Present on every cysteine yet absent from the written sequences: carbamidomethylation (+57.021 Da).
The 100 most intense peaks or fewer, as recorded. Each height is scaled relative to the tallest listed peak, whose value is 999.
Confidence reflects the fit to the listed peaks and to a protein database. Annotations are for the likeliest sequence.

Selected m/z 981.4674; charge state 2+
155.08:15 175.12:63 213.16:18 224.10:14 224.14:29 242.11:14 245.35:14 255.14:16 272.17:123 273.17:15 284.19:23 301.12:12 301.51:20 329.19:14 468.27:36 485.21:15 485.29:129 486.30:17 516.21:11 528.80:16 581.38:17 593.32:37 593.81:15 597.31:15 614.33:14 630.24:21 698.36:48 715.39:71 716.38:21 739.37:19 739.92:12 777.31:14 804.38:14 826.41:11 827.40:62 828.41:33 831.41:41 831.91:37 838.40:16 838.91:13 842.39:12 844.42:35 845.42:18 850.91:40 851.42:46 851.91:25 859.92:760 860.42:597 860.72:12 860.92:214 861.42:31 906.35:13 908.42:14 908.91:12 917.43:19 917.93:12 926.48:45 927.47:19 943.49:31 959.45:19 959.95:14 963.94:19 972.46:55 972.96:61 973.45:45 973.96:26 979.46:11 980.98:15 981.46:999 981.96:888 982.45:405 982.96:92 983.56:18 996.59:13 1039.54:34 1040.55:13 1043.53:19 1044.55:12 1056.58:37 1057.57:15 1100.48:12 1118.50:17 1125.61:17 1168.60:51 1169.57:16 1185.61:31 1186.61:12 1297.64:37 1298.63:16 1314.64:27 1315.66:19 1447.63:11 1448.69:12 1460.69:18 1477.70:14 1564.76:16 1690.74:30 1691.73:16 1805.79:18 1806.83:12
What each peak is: y_1 175.12; y_2 272.17; y_4 485.29; y_5 614.33; y_6 715.39; y_7 844.42; y_8 943.49; y_9 1056.58; y_9++ 528.80; y_10 1185.61; y_10++ 593.32; y_11 1314.64; y_12 1477.70; y_12++ 739.37; y_13 1564.76; y_14++ 831.41; y_15++ 859.92; y_16++ 917.43; b_4 301.12; b_8 777.31; b_9 906.35; b_11 1118.50; b_16 1690.74; y_2-NH3 255.14; y_4-NH3 468.27; y_5-NH3 597.31; y_6-NH3 698.36; y_7-H2O 826.41; y_7-NH3 827.40; y_8-NH3 926.48; y_9-NH3 1039.54; y_10-NH3 1168.60; y_11-NH3 1297.64; y_12-NH3 1460.69; y_15-H2O++ 850.91; y_15-NH3++ 851.42; y_16-H2O++ 908.42; y_16-NH3++ 908.91; b_7-H2O 630.24; b_11-H2O 1100.48; prec-H2O++ 972.46; prec++ 981.46; internal GP 155.08; internal LV 213.16; internal GPS-H2O 224.10; internal GPS 242.11; y_2 M+1 273.17; y_4 M+1 486.30; y_10++ M+1 593.81; y_7-NH3 M+1 828.41; y_14++ M+1 831.91; y_7 M+1 845.42; y_15-NH3++ M+1 851.91; y_15++ M+1 860.42; y_15++ M+2 860.92; y_16++ M+1 917.93; prec-H2O++ M+1 972.96; prec++ M+1 981.96; y_9-NH3 M+1 1040.55; y_10 M+1 1186.61
Proposed sequence: AGDGPSYEELVETEGRPR, near certain
Calculated monoisotopic mass: 1960.9126 Da
Precursor mass error: +3.9 ppm
Intensity explained: 82%
Bond coverage: 15 of 17
Precursor neutral mass: 1960.920 Da

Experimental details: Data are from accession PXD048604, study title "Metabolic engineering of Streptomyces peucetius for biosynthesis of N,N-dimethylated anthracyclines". The sample originates from Streptomyces peucetius subsp. caesius. Digestion was done with trypsin. Instrument: Q Exactive HF, HCD.